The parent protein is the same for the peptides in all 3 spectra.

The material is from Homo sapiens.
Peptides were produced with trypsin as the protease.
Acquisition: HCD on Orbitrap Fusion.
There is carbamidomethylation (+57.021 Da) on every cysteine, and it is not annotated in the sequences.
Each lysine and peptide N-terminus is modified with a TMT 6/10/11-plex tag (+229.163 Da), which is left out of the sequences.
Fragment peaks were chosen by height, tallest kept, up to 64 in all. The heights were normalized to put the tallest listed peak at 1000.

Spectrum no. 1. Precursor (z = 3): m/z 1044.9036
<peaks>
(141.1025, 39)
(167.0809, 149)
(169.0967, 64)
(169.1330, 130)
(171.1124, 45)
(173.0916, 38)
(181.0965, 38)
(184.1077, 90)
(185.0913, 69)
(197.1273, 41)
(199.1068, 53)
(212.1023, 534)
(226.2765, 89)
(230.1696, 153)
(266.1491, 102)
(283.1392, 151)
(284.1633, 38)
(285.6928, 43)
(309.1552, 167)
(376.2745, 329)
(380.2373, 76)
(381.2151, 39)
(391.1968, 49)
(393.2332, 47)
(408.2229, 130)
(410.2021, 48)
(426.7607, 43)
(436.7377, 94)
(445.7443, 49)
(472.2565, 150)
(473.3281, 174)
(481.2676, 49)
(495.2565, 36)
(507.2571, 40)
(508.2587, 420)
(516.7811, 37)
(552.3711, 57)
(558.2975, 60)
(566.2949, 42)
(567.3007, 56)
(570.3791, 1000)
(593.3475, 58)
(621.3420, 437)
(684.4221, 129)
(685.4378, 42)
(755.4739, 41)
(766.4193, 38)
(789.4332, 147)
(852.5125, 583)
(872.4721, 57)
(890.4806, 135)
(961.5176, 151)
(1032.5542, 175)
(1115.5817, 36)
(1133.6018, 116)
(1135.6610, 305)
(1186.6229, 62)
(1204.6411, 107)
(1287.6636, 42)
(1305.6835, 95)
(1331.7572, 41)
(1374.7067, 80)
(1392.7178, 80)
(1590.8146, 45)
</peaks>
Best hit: YDIPATAATATSPTPNPVPSVPANPPK
Chance of being right: 0.99
Annotation: 376.2745: y1 | 473.3281: y2 | 570.3791: y3 | 285.6928: y3++ | 684.4221: y4 | 852.5125: y6 | 426.7607: y6++ | 1135.6610: y9 | 393.2332: b1 | 508.2587: b2 | 621.3420: b3 | 789.4332: b5 | 890.4806: b6 | 961.5176: b7 | 1032.5542: b8 | 1133.6018: b9 | 1204.6411: b10 | 1305.6835: b11 | 1392.7178: b12 | 1590.8146: b14 | 552.3711: y3-H2O | 872.4721: b6-H2O | 1115.5817: b9-H2O | 1186.6229: b10-H2O | 1374.7067: b12-H2O | 593.3475: a3 | 141.1025: PA-CO internal | 167.0809: SP-H2O internal | 169.0967: PA internal | 169.1330: PV-CO internal | 171.1124: PT-CO internal | 173.0916: AT internal | 181.0965: PT-H2O internal | 184.1077: PN-CO internal | 185.0913: SP internal | 197.1273: PV internal | 199.1068: PT internal | 212.1023: PN internal | 283.1392: PAN internal | 309.1552: PNP internal | 381.2151: PVPS internal | 408.2229: PNPV internal | 410.2021: PTPN internal | 507.2571: PTPNP internal | 566.2949: PSVPAN internal | 230.1696: intact tag

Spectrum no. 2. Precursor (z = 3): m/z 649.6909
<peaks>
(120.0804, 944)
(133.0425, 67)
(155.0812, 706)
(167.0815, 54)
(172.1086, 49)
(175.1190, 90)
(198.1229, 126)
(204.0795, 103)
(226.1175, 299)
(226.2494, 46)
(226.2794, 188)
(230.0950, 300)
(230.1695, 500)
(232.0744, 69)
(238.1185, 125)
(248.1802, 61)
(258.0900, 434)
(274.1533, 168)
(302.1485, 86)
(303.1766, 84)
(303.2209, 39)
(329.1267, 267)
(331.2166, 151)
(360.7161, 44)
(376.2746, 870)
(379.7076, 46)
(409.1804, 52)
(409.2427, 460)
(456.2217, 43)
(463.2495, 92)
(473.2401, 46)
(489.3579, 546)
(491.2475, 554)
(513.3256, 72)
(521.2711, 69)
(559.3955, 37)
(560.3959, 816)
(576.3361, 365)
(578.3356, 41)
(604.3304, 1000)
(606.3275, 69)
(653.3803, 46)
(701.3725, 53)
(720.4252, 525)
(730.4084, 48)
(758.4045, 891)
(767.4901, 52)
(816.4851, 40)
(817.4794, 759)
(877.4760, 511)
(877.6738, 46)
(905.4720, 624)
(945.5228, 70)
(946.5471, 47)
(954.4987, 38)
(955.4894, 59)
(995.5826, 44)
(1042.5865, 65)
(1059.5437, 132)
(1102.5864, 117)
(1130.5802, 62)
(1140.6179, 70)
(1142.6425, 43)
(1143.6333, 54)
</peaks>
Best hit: TCLPGFPGAPCAIK
Chance of being right: 0.99
Annotation: 376.2746: y1 | 489.3579: y2 | 560.3959: y3 | 720.4252: y4 | 360.7161: y4++ | 817.4794: y5 | 409.2427: y5++ | 1042.5865: y8 | 331.2166: b1 | 491.2475: b2 | 604.3304: b3 | 758.4045: b5 | 905.4720: b6 | 1059.5437: b8 | 1130.5802: b9 | 473.2401: b2-H2O | 303.2209: a1 | 463.2495: a2 | 576.3361: a3 | 730.4084: a5 | 877.4760: a6 | 1102.5864: a9 | 155.0812: PG internal | 204.0795: CA-CO internal | 226.1175: PGA internal | 230.0950: PC-CO internal | 232.0744: CA internal | 258.0900: PC internal | 302.1485: PGF internal | 329.1267: APC internal | 456.2217: PGFPG internal | 120.0804: imm(F) | 133.0425: imm(C(cam)) | 230.1695: intact tag

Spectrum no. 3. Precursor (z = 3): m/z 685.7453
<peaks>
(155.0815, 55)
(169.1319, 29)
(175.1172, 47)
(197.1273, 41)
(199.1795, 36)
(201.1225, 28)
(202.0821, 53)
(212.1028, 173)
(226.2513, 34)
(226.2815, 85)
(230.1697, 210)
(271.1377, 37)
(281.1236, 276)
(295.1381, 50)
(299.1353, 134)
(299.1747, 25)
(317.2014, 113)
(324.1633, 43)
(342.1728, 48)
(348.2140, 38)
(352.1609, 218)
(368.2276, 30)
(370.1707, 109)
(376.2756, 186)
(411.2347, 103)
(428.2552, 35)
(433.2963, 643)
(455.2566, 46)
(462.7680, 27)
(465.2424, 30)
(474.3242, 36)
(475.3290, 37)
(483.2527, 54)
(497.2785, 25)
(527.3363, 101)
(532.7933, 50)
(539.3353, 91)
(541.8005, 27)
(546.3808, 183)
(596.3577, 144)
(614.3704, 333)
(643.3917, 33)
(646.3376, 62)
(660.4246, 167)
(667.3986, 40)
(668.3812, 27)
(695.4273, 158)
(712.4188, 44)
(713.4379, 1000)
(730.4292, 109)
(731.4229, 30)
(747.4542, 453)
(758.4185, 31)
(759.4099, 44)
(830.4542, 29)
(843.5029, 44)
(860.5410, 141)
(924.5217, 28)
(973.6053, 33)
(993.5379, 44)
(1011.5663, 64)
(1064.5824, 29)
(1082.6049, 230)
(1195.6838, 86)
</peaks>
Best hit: SPISVPGGSALISNLGK
Chance of being right: 0.99
Annotation: 376.2756: y1 | 433.2963: y2 | 546.3808: y3 | 660.4246: y4 | 747.4542: y5 | 860.5410: y6 | 317.2014: b1 | 527.3363: b3 | 614.3704: b4 | 713.4379: b5 | 1011.5663: b9 | 1082.6049: b10 | 1195.6838: b11 | 643.3917: y4-NH3 | 730.4292: y5-NH3 | 843.5029: y6-NH3 | 712.4188: y13-H2O++ | 596.3577: b4-H2O | 695.4273: b5-H2O | 1064.5824: b10-H2O | 155.0815: PG internal | 169.1319: VP-CO internal | 197.1273: VP internal | 201.1225: IS internal | 202.0821: SN internal | 212.1028: PGG internal | 299.1353: PGGS internal | 370.1707: PGGSA internal | 483.2527: PGGSAL internal | 230.1697: intact tag

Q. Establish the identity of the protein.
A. Host cell factor 1 (HCFC1, P51610).